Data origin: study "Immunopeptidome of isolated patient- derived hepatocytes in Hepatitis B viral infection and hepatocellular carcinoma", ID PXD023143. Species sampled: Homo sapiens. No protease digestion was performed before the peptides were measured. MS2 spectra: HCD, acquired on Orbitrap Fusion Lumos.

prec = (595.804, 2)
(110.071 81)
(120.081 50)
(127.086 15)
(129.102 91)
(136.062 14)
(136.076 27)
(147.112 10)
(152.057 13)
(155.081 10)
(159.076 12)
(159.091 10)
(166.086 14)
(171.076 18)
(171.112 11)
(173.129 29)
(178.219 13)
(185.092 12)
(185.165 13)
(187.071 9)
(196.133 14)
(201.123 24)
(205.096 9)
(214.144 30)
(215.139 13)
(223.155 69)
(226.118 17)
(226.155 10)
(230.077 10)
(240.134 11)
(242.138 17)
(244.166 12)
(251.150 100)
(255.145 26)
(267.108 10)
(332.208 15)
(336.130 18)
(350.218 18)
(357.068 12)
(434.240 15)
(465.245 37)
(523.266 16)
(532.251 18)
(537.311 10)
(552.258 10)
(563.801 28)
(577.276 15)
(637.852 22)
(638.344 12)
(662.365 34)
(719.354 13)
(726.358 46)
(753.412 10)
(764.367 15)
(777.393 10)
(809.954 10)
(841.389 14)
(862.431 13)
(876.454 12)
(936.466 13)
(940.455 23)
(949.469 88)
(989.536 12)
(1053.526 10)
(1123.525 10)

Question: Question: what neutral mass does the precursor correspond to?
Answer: Computed: 1189.593 Da. Method: (m/z − 1.00728) × 2.

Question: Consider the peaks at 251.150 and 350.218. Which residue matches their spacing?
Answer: gap=99.068; residue=valine (V); residue mass=99.068

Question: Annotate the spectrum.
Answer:
- 110.07: H immonium
- 223.16: a2
- 251.15: b2
- 255.15: y2
- 332.21: b3-H2O
- 350.22: b3
- 465.25: b4
- 563.80: prec-CH4SO 2+
- 662.37: y6-CH4SO
- 726.36: y6
- 777.39: y7-CH4SO
- 841.39: y7
- 876.45: y8-CH4SO
- 936.47: b8
- 940.46: y8
- 989.54: y9-CH4SO

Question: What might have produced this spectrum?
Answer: HLVDPLNM(ox)HV
Confidence in the match: 99%

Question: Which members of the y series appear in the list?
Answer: y2, y6, y7 and y8.

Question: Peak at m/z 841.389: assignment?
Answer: m/z: 841.389 | Ion: y7 | Description: the last 7 residues (DPLNMHV), charge 1+

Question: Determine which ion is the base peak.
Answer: The peak at m/z 251.150 comes from b2, that is, the first 2 residues (HL), charge 1+.

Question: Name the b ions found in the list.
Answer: b2, b3, b4 and b8.